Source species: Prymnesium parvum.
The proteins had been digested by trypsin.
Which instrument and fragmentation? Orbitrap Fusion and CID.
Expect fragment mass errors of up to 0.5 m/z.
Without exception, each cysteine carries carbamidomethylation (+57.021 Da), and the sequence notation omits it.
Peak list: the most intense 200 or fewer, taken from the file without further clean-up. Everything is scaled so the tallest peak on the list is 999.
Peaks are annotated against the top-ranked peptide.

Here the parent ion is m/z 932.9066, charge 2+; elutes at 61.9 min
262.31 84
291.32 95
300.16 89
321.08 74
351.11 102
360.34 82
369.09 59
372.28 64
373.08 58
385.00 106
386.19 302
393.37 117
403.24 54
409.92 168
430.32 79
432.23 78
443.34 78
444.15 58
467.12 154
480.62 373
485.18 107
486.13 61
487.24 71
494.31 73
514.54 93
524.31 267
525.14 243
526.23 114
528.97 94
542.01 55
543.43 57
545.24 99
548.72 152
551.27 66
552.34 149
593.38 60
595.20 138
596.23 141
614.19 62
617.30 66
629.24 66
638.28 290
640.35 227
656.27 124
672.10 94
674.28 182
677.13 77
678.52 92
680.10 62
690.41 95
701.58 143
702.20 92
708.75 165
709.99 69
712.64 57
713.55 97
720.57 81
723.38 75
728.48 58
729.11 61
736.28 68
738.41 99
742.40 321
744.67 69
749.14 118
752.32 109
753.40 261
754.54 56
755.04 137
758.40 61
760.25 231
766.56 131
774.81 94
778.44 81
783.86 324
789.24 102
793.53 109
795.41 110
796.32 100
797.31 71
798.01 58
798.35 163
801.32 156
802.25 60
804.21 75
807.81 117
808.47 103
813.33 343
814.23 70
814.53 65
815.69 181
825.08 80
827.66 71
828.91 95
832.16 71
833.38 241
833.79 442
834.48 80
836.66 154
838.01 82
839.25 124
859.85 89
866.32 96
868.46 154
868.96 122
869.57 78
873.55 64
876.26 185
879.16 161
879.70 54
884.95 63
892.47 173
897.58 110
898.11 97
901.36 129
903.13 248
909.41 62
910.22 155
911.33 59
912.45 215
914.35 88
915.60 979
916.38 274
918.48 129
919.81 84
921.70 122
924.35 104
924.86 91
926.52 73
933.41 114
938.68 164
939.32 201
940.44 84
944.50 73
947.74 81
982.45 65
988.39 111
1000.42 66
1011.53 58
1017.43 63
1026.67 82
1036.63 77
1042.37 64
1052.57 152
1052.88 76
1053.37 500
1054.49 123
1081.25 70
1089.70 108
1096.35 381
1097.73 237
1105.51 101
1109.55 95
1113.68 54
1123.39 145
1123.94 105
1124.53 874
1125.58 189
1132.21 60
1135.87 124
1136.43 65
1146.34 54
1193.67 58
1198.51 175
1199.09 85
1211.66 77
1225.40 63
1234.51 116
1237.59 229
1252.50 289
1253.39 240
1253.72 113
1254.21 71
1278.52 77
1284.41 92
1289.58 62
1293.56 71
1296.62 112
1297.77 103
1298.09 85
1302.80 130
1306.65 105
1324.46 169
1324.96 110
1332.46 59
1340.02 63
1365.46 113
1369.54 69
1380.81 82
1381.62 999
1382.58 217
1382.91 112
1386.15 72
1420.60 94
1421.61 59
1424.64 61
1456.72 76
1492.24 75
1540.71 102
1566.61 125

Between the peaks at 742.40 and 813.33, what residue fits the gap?
Subtraction gives 70.93, which matches the residue mass of alanine (A) (71.04).

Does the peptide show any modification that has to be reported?
None to report.

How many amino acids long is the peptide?
Number of residues: 18.

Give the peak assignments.
y5 at 551.27; y6 at 638.28; y7 at 752.32; y9 at 1052.57; y10 at 1123.39; y11 at 1252.50; b3 at 300.16; b5 at 485.18; b8 at 742.40; b9 at 813.33; y10-18 at 1105.51; y11-18 at 1234.51; b6-18 at 524.31; b7-18 at 595.20; b7-17 at 596.23; b10-18 at 909.41; b9 M+1 at 814.23; y11 M+1 at 1253.39

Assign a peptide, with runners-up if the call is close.
EAVGQGAEANWNSASMDK, 0.99

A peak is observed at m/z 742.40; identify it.
That's b8 at m/z 742.40, in other words the first 8 residues (EAVGQGAE), charge 1+.

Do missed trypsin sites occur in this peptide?
It has none.